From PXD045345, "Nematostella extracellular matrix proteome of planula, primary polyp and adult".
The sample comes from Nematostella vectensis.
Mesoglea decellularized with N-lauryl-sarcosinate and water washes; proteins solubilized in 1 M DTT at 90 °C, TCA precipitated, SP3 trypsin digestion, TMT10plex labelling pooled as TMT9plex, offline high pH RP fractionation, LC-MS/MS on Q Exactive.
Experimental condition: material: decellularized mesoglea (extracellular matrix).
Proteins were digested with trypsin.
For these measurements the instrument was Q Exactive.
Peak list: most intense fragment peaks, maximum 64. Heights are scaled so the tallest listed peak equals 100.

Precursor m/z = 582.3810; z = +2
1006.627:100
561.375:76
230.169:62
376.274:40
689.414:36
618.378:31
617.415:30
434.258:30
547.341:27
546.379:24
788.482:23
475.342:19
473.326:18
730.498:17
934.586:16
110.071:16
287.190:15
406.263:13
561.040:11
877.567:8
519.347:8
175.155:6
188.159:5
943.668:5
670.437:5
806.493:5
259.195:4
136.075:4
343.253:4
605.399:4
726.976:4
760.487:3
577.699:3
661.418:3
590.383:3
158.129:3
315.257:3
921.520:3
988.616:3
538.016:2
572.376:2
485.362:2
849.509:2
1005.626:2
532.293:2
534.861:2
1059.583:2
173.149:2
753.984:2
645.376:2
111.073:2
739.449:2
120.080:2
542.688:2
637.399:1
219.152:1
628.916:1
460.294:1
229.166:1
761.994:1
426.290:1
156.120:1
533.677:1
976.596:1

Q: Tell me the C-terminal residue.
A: Lysine (K).

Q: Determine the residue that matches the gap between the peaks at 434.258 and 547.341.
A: Difference 113.083, in line with leucine or isoleucine (L/I) (residue mass 113.084).

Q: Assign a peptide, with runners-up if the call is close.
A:
1. [TMT6plex]-GFLAAVK[TMT6plex] (very high)

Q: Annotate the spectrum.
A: imm(F) at 120.080; intact tag at 230.169; a1 at 259.195; b1 at 287.190; y1 at 376.274; a2 at 406.263; b2 at 434.258; y2 at 475.342; a3 at 519.347; y3 at 546.379; b3 at 547.341; a4 at 590.383; y4 at 617.415; b4 at 618.378; a5 at 661.418; b5 at 689.414; y5 at 730.498; a6 at 760.487; b6 at 788.482; y6 at 877.567

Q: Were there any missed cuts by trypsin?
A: There are none.